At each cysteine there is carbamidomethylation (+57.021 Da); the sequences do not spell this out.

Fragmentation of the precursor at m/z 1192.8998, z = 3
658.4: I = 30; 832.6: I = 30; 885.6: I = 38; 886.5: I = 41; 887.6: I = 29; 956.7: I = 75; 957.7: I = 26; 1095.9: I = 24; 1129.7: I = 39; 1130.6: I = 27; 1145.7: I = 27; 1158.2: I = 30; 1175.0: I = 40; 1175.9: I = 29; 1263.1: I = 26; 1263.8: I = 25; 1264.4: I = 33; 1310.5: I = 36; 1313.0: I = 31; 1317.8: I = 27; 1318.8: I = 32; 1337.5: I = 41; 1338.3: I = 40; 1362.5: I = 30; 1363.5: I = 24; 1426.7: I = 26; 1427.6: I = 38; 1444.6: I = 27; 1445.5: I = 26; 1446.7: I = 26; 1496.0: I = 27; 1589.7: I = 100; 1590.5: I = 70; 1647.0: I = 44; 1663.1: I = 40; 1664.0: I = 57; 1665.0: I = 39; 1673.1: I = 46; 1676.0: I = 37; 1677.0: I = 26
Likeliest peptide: MSDLLQDVN[Deamidated]QQLDQTANTLESTDQDIANQIRG with an M+1 precursor
Chance of being right: 0.45
Also possible: MSDLLQDVNQQ[Deamidated]LDQTANTLESTDQDIANQIRG with an M+1 precursor (0.05); MSDLLQ[Deamidated]DVNQQLDQ[Deamidated]TANTLESTDQDIANQIRG (0.05)
Assigned peaks for the first candidate: 1664.0 = b30-H2O 2+ | 1673.1 = b30 2+ | 886.5 = y8 | 1337.5 = y24 2+ | 1129.7 = y10 | 658.4 = y6 | 887.6 = y8 isotope | 1130.6 = y10 isotope | 1317.8 = y12 | 1145.7 = b10 | 1444.6 = y26 2+ | 1446.7 = y13 | 1095.9 = y20 2+

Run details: Sample: Bacillus subtilis subsp. subtilis str. 168. Experimental condition: strain: 168 trp+; material: cells (intracellular proteins); extract: Lys-C digest; method: LTQ Orbitrap Elite, CID. Peptides were fragmented with CID. Fragment tolerance: 0.5 m/z.